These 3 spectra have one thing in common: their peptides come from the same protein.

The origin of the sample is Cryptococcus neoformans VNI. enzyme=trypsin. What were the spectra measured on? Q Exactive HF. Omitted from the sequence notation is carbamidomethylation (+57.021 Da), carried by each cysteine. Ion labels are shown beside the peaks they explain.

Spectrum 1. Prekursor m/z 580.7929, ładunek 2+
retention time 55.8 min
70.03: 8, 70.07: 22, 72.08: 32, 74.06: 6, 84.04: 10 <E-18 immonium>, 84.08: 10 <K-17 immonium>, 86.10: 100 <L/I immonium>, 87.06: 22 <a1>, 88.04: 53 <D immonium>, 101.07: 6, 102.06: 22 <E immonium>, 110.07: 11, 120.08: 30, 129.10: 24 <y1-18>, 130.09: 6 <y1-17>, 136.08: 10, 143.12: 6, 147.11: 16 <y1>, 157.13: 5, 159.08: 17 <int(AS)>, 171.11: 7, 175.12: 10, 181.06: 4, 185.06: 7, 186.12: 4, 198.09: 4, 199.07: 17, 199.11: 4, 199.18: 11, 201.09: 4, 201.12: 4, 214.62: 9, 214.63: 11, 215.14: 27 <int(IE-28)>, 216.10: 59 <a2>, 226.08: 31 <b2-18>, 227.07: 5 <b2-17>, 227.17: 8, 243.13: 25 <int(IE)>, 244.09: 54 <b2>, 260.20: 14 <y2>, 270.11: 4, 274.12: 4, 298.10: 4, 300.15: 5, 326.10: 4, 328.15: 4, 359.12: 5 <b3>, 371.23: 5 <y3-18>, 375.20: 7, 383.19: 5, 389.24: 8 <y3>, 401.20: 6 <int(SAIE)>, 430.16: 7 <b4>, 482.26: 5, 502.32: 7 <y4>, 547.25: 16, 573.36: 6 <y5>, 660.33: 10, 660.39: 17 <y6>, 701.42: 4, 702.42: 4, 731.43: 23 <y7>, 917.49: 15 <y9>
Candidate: NEDAASAIELK
Confidence: very strong, 99%

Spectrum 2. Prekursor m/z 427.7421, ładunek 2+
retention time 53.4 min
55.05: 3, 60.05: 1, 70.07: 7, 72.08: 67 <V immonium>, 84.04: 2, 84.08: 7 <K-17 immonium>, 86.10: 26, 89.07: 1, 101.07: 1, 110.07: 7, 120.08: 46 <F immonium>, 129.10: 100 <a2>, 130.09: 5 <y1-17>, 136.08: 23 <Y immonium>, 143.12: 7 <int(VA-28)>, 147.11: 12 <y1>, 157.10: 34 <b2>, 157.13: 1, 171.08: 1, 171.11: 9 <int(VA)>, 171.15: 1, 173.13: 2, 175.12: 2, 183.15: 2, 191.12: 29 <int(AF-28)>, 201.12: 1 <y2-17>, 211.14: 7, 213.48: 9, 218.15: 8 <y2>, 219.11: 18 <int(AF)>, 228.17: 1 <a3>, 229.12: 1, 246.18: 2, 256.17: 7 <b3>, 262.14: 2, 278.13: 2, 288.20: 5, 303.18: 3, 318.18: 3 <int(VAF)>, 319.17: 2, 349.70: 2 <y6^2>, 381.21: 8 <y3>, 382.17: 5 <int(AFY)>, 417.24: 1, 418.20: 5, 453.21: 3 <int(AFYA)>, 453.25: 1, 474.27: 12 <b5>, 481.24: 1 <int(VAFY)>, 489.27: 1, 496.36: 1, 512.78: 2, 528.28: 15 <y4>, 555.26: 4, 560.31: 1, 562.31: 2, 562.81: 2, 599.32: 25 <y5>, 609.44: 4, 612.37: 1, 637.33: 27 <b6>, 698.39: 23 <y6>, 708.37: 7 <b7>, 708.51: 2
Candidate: GVVAFYAK
Confidence: very strong, 99%
Further peaks fit a co-eluting peptide: GVVKDIIHDAGR/3 at m/z 427.24, with y1 175.12, y3 303.18, y4 418.20, y5 555.26, b6 612.37

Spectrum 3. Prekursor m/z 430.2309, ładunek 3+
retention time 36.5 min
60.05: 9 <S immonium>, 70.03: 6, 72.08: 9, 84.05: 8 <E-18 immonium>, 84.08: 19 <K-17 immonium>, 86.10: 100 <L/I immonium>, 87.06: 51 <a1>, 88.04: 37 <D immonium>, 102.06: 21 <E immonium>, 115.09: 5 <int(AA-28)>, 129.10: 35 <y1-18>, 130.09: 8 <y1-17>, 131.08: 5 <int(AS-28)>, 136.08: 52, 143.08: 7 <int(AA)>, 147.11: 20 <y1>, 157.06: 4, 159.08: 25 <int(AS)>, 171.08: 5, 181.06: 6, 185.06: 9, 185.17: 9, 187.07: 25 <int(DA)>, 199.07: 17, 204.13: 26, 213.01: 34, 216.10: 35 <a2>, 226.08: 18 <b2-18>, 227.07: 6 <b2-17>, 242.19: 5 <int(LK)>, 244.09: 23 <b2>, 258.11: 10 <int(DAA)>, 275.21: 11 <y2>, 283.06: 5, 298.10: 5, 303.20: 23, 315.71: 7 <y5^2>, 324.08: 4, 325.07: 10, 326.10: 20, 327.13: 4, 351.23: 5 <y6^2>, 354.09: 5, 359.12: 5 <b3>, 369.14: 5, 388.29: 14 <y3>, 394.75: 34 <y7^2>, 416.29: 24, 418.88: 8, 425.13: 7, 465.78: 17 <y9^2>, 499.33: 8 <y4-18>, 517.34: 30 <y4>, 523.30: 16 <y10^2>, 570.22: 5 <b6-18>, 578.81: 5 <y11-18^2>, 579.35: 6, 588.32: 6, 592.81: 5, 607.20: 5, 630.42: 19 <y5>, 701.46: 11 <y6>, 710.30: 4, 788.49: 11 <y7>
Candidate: NEDAASAIELKK
Confidence: very strong, 99%

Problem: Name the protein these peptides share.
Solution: Small subunit ribosomal protein S16 (CNAG_03780, J9VFY8).

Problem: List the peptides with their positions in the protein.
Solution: GVVAFYAK (85-92), NEDAASAIELK (93-103), NEDAASAIELKK (93-104).

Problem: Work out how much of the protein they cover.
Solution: Out of 140 residues, 20; that is 14%.